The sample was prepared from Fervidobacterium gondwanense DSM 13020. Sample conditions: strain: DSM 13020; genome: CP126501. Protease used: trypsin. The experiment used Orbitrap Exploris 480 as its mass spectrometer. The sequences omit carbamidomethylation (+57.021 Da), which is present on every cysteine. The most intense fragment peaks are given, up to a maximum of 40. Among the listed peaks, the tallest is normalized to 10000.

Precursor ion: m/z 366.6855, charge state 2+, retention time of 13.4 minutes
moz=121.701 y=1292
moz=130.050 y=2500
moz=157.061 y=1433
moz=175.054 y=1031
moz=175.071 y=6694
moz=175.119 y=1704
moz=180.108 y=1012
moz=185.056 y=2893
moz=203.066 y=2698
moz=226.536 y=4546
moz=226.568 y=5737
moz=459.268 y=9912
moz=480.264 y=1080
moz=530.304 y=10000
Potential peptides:
* DSAGNLR (95%)
Intensity explained: 65%
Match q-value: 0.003
Taxon: Fervidobacterium gondwanense
What each peak is: 175.071 a(2); 175.119 y(1); 185.056 b(2)-H2O; 203.066 b(2); 459.268 y(4); 530.304 y(5)